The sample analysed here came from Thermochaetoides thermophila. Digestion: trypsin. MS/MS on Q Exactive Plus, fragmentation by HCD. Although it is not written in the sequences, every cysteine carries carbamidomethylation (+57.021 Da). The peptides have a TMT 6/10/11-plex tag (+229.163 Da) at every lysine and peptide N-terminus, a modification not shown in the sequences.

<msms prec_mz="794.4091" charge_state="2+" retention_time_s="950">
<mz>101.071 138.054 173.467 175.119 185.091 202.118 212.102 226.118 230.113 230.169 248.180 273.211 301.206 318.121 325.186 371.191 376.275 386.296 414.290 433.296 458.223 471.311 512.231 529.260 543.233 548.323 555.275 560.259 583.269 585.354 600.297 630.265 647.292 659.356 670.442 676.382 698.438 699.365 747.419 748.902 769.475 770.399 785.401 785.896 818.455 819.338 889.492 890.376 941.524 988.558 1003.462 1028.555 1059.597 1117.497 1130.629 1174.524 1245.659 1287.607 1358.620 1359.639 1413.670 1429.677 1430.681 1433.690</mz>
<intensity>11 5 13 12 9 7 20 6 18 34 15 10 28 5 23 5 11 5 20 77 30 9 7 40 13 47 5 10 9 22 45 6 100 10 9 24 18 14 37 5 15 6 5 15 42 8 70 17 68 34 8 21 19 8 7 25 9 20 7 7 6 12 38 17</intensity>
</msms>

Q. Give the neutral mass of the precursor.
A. First m/z − 1.00728, then × 2: 1586.804 Da.

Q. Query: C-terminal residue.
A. R = arginine.

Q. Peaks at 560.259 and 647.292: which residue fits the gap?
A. Here the gap is 87.033, a match for serine (S) with its residue mass of 87.032.

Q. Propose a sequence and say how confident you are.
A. ALGNIAGDSPQCR
Assignment confidence: secure

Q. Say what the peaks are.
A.
- immonium Q, 101.071
- y1+, 175.119
- tag ion, 230.169
- a1+, 273.211
- b1+, 301.206
- y2-NH3+, 318.121
- a2+, 386.296
- b2+, 414.290
- b3+, 471.311
- y4-NH3+, 543.233
- y4+, 560.259
- b4+, 585.354
- y5-NH3+, 630.265
- y5+, 647.292
- a5+, 670.442
- b5+, 698.438
- b6+, 769.475
- precursor-H2O++, 785.401
- precursor-NH3++, 785.896
- y7+, 819.338
- y8+, 890.376
- b8+, 941.524
- y9+, 1003.462
- b9+, 1028.555
- y10+, 1117.497
- y11+, 1174.524
- y12+, 1287.607

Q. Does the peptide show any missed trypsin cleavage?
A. No missed cleavages.

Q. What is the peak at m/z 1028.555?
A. m/z 1028.555 is b9+: the first 9 residues (ALGNIAGDS), charge 1+.

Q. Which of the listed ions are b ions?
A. b1, b2, b3, b4, b5, b6, b8 and b9.